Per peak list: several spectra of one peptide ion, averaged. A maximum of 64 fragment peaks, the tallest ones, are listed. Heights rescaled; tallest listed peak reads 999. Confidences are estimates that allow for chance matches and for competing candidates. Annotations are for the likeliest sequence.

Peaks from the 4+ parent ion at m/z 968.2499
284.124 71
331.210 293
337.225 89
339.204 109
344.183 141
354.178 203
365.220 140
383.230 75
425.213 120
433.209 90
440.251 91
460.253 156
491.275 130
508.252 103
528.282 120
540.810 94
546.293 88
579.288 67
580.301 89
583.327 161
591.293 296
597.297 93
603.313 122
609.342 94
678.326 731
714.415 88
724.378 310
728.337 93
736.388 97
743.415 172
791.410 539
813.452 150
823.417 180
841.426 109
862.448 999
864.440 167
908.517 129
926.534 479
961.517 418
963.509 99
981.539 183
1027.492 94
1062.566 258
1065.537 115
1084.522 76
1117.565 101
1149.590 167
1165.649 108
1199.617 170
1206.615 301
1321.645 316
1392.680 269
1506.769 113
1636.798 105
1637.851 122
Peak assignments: 331.210 (y_3+), 339.204 (internal-PAAV), 354.178 (internal-PQQ), 365.220 (b_4-H2O+), 383.230 (b_4+), 425.213 (internal-PQQA), 440.251 (internal-PAAVT), 460.253 (y_4+), 528.282 (b_5-H2O+), 546.293 (b_5+), 591.293 (y_5+), 597.297 (internal-PQQATA), 603.313 (b_6+), 678.326 (y_6+), 791.410 (y_7+), 813.452 (b_8+), 862.448 (y_8+), 908.517 (b_9-H2O+), 926.534 (b_9+), 961.517 (y_9+), 1062.566 (y_10+), 1149.590 (y_11+), 1206.615 (y_12+), 1321.645 (y_13+), 1392.680 (y_14+), 1636.798 (y_16+)
Rank 1: ALPTYGPLLPAAVTSANPQQATAMLADGSTVALSMEGVR [0.99]
Mods: none
Calculated mass: 3868.9703 Da
Explained intensity: 66%
Source protein: Penicillin-binding protein 1A (mrcA, P02918)
Location: 342-380

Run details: The origin of the sample is Escherichia coli. Precursors were fragmented using HCD.